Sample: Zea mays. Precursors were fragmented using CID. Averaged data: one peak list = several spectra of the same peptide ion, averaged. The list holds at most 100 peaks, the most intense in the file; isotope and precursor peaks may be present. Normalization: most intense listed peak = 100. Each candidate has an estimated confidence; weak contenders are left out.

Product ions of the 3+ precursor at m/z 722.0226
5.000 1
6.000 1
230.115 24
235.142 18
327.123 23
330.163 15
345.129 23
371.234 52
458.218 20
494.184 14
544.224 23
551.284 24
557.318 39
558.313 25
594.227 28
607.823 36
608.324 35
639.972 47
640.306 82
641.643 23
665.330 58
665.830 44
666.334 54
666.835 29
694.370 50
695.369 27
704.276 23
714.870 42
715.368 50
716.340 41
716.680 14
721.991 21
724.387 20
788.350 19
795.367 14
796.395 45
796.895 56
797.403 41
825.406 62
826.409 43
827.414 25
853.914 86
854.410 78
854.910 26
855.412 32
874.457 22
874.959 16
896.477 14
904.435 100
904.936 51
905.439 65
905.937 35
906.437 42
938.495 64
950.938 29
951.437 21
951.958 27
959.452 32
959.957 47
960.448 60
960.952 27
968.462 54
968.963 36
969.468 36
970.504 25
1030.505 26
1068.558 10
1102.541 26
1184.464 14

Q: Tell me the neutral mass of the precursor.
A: Multiplying (m/z − 1.00728) by 3 gives a neutral mass of 2163.046 Da.

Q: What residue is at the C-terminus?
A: R (arginine).

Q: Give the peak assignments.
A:
y(3) +PVR 371.234
y(4) +W 557.318
y(5) +H 694.370
y(6) +M 825.406
y(7) +L 938.495
y(8)^2 +Y 551.284
y(9)^2 +L 607.823
y(10)^2 +D 665.330
y(11)^2 +V 714.870
y(12)^2 +Y 796.395
y(13)^2 +D 853.914
y(14)^2 +T 904.435
y(15)^2 +Q 968.462
b(4) 458.218
y(15)-H2O^2 959.452
y(15)-NH3^2 959.957
b(13)-H2O^2 795.367
p-NH3^3 716.340
int(QT) 230.115
y(4) M+1 558.313
y(9)^2 M+1 608.324
y(10)^2 M+1 665.830
y(10)^2 M+2 666.334
y(10)^2 M+3 666.835
y(5) M+1 695.369
y(11)^2 M+1 715.368
p-NH3^3 M+1 716.680
y(12)^2 M+1 796.895
y(12)^2 M+2 797.403
y(6) M+1 826.409
y(6) M+2 827.414
y(13)^2 M+1 854.410
y(13)^2 M+2 854.910
y(13)^2 M+3 855.412
y(14)^2 M+1 904.936
y(14)^2 M+2 905.439
y(14)^2 M+3 905.937
y(15)-NH3^2 M+1 960.448
y(15)-NH3^2 M+2 960.952
y(15)^2 M+1 968.963
y(15)^2 M+2 969.468

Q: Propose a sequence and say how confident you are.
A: DLQTDYVDLYLMHWPVR (almost certain)

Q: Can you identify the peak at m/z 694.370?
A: m/z 694.370 is labelled y(5), which refers to the last 5 residues (HWPVR), charge 1+.

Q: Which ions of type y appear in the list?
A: y3, y4, y5, y6, y7, y8, y9, y10, y11, y12, y13, y14 and y15.

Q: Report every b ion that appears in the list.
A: b4.